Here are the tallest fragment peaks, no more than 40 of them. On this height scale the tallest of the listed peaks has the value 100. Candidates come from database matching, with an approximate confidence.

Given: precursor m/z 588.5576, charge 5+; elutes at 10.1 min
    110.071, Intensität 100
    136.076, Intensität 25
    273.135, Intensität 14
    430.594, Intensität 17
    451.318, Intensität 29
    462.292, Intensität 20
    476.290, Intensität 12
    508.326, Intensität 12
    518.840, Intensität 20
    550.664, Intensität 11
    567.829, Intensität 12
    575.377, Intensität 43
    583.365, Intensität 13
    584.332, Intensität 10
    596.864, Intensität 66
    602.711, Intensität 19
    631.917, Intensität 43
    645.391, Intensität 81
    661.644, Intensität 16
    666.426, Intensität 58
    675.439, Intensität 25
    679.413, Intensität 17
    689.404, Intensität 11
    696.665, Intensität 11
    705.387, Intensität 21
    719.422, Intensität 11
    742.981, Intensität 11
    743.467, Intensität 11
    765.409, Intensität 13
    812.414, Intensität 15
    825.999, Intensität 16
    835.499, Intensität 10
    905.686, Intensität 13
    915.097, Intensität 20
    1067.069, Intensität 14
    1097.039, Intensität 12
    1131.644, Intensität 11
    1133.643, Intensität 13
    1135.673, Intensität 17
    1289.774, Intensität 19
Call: [TMTpro]-K[TMTpro]ADLILSYHPPIFRPMK[TMTpro] (almost certain)
Elemental formula: C120[13C]21H227N27[15N]6O31S
Matched intensity: 65%
Bond coverage: 11 of 16
Protein: NIF3-like protein 1 (NIF3L1, Q9GZT8)
Organism: Homo sapiens
Neutral mass: 2937.752 Da
Order not fixed by the main ion series: K1-D3, P11-F13, P15-M16
Explained peaks:
451.318,y1
679.413,y3
835.499,y4
596.864,y7^2
1289.774,y8
645.391,y8^2
430.594,y8^3
476.290,y9^3
462.292,b3^2
518.840,b4^2
575.377,b5^2
631.917,b6^2
675.439,b7^2
550.664,b9^3
666.426,b7-H2O^2
110.071,imm. H
136.076,imm. Y

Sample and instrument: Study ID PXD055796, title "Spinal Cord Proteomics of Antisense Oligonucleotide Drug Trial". Source organism: Homo sapiens. Sample conditions: run type: fraction series; material: spinal cord tissue; extract: high-pH reversed-phase peptide fraction; fraction: 62. Proteins were subjected to digestion with trypsin. Tandem mass spectra were obtained on Orbitrap Astral by means of HCD fragmentation.